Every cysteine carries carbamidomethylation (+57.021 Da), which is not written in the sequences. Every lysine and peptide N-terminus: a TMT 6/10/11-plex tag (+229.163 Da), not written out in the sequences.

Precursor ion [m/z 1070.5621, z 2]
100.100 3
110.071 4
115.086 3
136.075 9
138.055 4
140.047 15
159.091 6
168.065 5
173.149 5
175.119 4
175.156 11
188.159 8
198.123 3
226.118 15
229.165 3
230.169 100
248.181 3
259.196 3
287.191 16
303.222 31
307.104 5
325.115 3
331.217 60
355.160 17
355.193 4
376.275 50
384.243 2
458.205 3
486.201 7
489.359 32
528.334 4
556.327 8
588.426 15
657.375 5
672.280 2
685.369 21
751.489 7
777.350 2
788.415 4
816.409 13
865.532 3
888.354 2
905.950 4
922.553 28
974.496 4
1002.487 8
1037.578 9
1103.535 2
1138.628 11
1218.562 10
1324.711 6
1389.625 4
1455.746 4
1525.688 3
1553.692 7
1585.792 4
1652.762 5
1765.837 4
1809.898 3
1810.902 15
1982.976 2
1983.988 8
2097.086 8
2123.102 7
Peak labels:
376.275 y1
489.359 y2
588.426 y3
751.489 y4
865.532 y5
922.553 y6
1037.578 y7
1138.628 y8
1324.711 y9
1455.746 y10
1809.898 y13
331.217 b1
556.327 b3
685.369 b4
816.409 b5
1002.487 b6
1103.535 b7
1218.562 b8
1389.625 b10
303.222 a1
528.334 a3
657.375 a4
788.415 a5
974.496 a6
198.123 int(PQ-CO)
226.118 int(PQ)
355.160 int(PQE)
486.201 int(PQEM)
672.280 int(PQEMW)
136.075 imm Y
159.091 imm W
230.169 cleaved tag
Best hit: TPQEMWTDGNYVLK (confident, 99%)
Formula: C91[13C]8H152N20[15N]2O28S; Intensity explained: 74%; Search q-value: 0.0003; Precursor neutral mass: 2139.110 Da

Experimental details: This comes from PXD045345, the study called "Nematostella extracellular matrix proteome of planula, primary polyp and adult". Biological source: Nematostella vectensis. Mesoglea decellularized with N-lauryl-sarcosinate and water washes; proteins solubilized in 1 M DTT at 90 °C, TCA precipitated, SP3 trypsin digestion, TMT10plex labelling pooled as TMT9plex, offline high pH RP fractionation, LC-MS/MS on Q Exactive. Sample conditions: material: decellularized mesoglea (extracellular matrix). Enzymatic digestion was performed using trypsin. Measured on Q Exactive.